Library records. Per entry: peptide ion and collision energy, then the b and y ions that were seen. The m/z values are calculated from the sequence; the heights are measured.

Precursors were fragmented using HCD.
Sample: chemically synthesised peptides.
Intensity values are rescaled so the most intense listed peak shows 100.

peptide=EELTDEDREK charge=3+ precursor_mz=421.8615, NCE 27
{147.113, 3} y1
{216.632, 1} y3++
{259.092, 3} b2
{274.145, 3} y4++
{338.667, 11} y5++
{396.180, 35} y6++
{432.257, 5} y3
{446.704, 100} y7++
{503.246, 44} y8++
{547.283, 7} y4
{567.767, 3} y9++
{676.326, 11} y5
{791.353, 15} y6
{892.401, 9} y7

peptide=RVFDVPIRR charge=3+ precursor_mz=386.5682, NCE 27
{175.119, 5} y1
{271.182, 15} y4++
{320.716, 100} y5++
{403.245, 2} b3
{444.304, 1} y3
{451.764, 2} y7++
{492.293, 2} b8++
{501.298, 5} y8++
{518.272, 59} b4
{541.357, 5} y4
{617.341, 4} b5

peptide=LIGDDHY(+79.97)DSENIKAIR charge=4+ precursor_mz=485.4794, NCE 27
{175.119, 1} y1
{227.175, 4} b2
{357.735, 2} y6++
{359.240, 4} y3
{465.772, 4} y8++
{475.889, 3} y11+++
{487.335, 6} y4
{514.231, 7} y12+++
{523.285, 1} y9++
{552.574, 2} y13+++
{571.581, 100} y14+++
{609.275, 32} y15+++
{644.800, 2} y10++
{713.330, 1} y11++

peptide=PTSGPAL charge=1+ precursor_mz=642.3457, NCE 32
{199.108, 14} b2
{286.140, 15} b3
{300.192, 100} y3
{343.161, 24} b4
{357.213, 39} y4
{444.245, 37} y5
{511.251, 37} b6
{545.293, 12} y6

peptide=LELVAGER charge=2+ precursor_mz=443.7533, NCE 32
{175.119, 12} y1
{243.134, 63} b2
{356.218, 9} b3
{361.183, 12} y3
{432.220, 57} y4
{531.289, 51} y5
{644.373, 100} y6
{773.415, 29} y7

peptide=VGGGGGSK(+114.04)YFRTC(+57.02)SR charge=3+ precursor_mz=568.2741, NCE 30
{136.074, 5} imm Y
{157.097, 6} b2
{175.119, 2} y1
{214.119, 1} b3
{271.140, 1} b4
{495.235, 2} y7++
{616.304, 3} y8++
{659.820, 5} y9++
{688.330, 7} y10++
{716.841, 12} y11++
{745.352, 13} y12++
{773.863, 36} y13++
{802.373, 100} y14++

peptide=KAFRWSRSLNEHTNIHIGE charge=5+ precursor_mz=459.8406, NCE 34
{148.060, 100} y1
{200.139, 7} b2
{205.082, 64} y2
{252.158, 2} b4++
{318.166, 10} y3
{388.714, 4} b6++
{392.203, 2} y7++
{416.232, 2} b10+++
{455.225, 12} y4
{459.246, 6} b11+++
{460.733, 7} y8++
{504.932, 9} b12+++
{538.615, 9} b13+++
{566.822, 2} b9++
{568.309, 8} y5
{576.629, 34} b14+++
{614.324, 11} b15+++
{623.844, 6} b10++
{682.352, 5} y6
{688.365, 21} b11++
{756.895, 5} b12++
{783.400, 4} y7
{807.418, 4} b13++
{864.440, 13} b14++
{920.982, 4} b15++

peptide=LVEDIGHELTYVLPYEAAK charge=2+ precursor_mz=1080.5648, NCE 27
{147.113, 6} y1
{213.160, 6} b2
{218.150, 12} y2
{289.187, 19} y3
{342.202, 1} b3
{418.230, 11} y4
{457.229, 21} b4
{570.313, 6} b5
{581.293, 3} y5
{627.335, 6} b6
{635.819, 3} b11++
{678.346, 100} y6
{685.354, 4} b12++
{741.896, 3} b13++
{764.394, 20} b7
{767.401, 13} y13++
{791.430, 43} y7
{795.912, 10} y14++
{852.454, 18} y15++
{890.498, 15} y8
{893.436, 32} b8
{909.967, 10} y16++
{974.489, 18} y17++
{1006.520, 27} b9
{1007.512, 12} b18++
{1024.023, 4} y18++
{1053.562, 16} y9
{1107.568, 12} b10
{1154.609, 21} y10
{1267.693, 22} y11
{1270.631, 13} b11
{1369.700, 33} b12
{1396.736, 19} y12
{1482.784, 58} b13
{1533.795, 8} y13
{1590.816, 19} y14
{1703.900, 2} y15
{1871.943, 4} b16
{1942.980, 2} b17

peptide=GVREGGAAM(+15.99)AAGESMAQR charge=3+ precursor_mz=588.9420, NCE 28
{175.119, 6} y1
{303.178, 4} y2
{313.198, 2} b3
{349.683, 6} b8++
{374.215, 11} y3
{423.200, 44} b9++
{425.198, 1} y8++
{458.719, 30} b10++
{494.237, 8} b11++
{505.255, 11} y4
{522.748, 4} b12++
{534.234, 4} y10++
{556.284, 4} b6
{592.287, 29} y5
{627.321, 8} b7
{698.358, 35} b8
{721.330, 16} y6
{778.351, 100} y7
{845.393, 11} b9
{849.388, 35} y8
{916.431, 11} b10
{920.425, 21} y9
{987.468, 8} b11
{1044.489, 2} b12

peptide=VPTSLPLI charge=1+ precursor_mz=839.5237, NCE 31
{197.128, 17} b2
{245.186, 10} y2
{298.176, 17} b3
{342.239, 100} y3
{385.208, 49} b4
{455.323, 15} y4
{498.292, 72} b5
{595.345, 8} b6
{708.429, 11} b7
{740.455, 16} y7

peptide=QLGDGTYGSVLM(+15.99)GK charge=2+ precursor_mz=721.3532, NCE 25
{147.113, 4} y1
{204.134, 27} y2
{242.150, 35} b2
{299.171, 6} b3
{351.170, 35} y3
{414.198, 4} b4
{464.254, 37} y4
{563.322, 10} y5
{572.267, 8} b6
{600.782, 8} y12++
{650.354, 20} y6
{657.324, 10} y13++
{707.376, 88} y7
{870.439, 78} y8
{971.487, 20} y9
{1028.508, 45} y10
{1143.535, 12} y11
{1200.557, 100} y12
{1313.641, 8} y13